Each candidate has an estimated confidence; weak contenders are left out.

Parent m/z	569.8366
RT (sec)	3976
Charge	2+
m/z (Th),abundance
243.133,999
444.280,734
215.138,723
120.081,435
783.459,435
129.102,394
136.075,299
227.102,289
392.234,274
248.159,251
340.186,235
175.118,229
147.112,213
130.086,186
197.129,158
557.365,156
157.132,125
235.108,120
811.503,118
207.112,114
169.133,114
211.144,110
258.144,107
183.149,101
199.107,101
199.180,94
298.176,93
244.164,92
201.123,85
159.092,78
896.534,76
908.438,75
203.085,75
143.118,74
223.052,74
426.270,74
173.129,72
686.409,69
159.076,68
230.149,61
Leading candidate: LELPEIPVTK, probability 99%
Molecular formula: C53H91N11O16 | Explained intensity: 73% | Bond coverage: 7 of 9 | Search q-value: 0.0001 | Protein: A kinase anchor protein 11 (Akap11, E9Q777) | Observed mass: 1137.659 Da | Order taken from the database: L1-E2, P7-V8
Fragment annotation: {"129.102": "y1-H2O", "130.086": "y1-NH3", "147.112": "y1", "169.133": "internal-PV-CO", "173.129": "internal-VT-CO", "183.149": "internal-LP-CO", "197.129": "internal-PV", "199.107": "internal-PE-CO", "201.123": "internal-VT", "211.144": "internal-LP", "215.138": "a2", "227.102": "internal-PE", "230.149": "y2-H2O", "243.133": "b2", "248.159": "y2", "298.176": "internal-PVT", "340.186": "internal-ELP", "392.234": "y7++", "426.270": "y4-H2O", "444.280": "y4", "557.365": "y5", "686.409": "y6", "783.459": "y7", "896.534": "y8"}

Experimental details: Species of origin: Mus musculus. Conditions of this sample: material: male germ cells; fraction: fraction 3. The digestion used trypsin. The spectra come from Q Exactive HF, and fragmentation was by HCD.